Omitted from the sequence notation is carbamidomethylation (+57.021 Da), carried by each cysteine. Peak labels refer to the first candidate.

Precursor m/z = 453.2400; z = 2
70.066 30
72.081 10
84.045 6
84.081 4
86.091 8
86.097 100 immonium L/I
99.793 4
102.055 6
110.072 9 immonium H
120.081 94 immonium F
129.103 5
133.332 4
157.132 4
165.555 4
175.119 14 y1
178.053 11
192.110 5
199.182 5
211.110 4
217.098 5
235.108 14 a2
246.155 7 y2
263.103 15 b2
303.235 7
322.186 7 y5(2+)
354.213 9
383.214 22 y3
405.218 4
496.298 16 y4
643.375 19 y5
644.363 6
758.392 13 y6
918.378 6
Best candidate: FDFLHAR
Confidence in the match: 90%
Alternative assignments: nothing close
Modifications: none; Mass error: +10.9 ppm; Cleavages seen: 6 of 6; Species: Homo sapiens

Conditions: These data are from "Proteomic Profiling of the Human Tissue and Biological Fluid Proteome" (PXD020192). The analysed material came from Homo sapiens. Sample conditions: material: frontal cortex; clinical group: normal. Cleavage enzyme: trypsin. Fragmentation: HCD; instrument: Q Exactive HF.